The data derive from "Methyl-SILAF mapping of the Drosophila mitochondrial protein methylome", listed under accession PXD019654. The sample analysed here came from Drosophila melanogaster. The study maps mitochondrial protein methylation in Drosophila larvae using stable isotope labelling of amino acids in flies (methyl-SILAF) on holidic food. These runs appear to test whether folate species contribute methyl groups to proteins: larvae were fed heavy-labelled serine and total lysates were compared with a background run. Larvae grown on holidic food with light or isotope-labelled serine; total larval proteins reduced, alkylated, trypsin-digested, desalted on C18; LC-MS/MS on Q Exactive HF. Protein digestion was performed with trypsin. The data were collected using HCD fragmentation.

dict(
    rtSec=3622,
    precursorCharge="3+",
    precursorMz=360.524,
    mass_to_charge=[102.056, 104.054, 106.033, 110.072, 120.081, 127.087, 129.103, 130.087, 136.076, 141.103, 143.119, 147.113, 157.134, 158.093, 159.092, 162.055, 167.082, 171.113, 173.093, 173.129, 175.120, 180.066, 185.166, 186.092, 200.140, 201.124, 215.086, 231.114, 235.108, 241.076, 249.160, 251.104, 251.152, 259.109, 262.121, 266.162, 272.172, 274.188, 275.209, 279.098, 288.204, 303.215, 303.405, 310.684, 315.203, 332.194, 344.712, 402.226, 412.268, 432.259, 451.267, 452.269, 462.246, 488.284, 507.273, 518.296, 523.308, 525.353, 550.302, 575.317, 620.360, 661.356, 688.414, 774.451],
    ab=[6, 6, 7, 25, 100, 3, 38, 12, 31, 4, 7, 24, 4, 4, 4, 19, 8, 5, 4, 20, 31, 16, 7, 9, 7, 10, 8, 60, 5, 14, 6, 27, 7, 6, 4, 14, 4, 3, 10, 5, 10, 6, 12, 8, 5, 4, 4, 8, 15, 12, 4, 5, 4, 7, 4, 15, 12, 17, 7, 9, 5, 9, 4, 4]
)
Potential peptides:
- EFDYLHKK (confidence 0.99)
PTMs: none; Molecular formula: C51H74N12O14; Calculated monoisotopic mass: 1078.5447 Da; Matched intensity: 39%; Source protein: Elongation factor G, mitochondrial (mEFG1, Q9VM33); Organism: Drosophila melanogaster; Precursor neutral mass: 1078.550 Da; Order not shown by the fragments: E1-F2
Assigned peaks: 120.081 Imm-F, 129.103 y1-18, 136.076 Imm-Y, 110.072 Imm-H, 147.113 y1, 525.353 y4, 412.268 y3, 130.087 y1-17, 275.209 y2, 402.226 y6(2+), 259.109 b2-18, 102.056 a1, 344.712 y5(2+), 688.414 y5